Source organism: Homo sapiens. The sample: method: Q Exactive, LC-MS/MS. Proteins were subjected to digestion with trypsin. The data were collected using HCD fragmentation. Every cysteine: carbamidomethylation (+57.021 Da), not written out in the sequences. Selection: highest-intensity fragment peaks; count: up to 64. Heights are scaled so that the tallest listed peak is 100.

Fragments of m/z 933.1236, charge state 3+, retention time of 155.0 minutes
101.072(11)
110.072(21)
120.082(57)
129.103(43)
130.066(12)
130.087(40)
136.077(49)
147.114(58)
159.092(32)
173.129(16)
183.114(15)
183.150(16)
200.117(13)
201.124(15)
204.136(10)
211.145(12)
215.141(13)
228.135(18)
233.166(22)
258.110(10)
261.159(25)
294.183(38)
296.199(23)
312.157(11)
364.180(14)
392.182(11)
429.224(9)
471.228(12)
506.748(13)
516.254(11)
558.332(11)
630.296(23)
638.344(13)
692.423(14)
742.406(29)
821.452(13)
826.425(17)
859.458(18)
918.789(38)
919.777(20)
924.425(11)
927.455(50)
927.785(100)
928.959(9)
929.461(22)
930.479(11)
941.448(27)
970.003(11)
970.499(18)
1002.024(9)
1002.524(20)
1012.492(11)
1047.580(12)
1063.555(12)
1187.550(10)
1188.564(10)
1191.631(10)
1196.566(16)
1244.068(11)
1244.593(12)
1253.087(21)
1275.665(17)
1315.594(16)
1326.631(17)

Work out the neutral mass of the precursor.
With 1.00728 as the proton mass, (m/z − 1.00728) × 3 = 2796.349 Da.

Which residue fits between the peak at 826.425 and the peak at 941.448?
Here the gap is 115.023, a match for aspartate (D) with its residue mass of 115.027.

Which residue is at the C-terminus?
Lysine (K).

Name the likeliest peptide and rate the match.
(carb)-RQTSGGPVDASSEYQQELERELFK
Reliability: very high
Other possibilities: none found

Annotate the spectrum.
- Q immonium, 101.072
- F immonium, 120.082
- y1-H2O, 129.103
- y1-NH3, 130.087
- Y immonium, 136.077
- y1, 147.114
- b1, 200.117
- y3(2+), 204.136
- internal LF-CO, 233.166
- internal QE, 258.110
- internal LF, 261.159
- y2, 294.183
- internal PVD, 312.157
- b7(2+), 364.180
- b3, 429.224
- b9(2+), 471.228
- b10(2+), 506.748
- b4, 516.254
- b6, 630.296
- y6, 821.452
- b8, 826.425
- b9-NH3, 924.425
- parent-NH3(3+), 927.455
- parent-NH3(3+) iso1, 927.785
- y15(2+), 928.959
- b9, 941.448
- b10, 1012.492
- b21-NH3(2+), 1187.550
- y9, 1191.631
- b22-NH3(2+), 1244.068
- b13, 1315.594

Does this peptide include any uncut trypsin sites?
Yes, 2; the enzyme did not cut after R1 and R20.

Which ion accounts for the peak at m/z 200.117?
m/z 200.117 is assigned as b1, that is, the first residue (R), charge 1+.

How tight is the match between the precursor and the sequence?
theoretical_mz=933.1178; error=+6.3 ppm.

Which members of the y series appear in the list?
y1, y2, y3, y6, y9 and y15.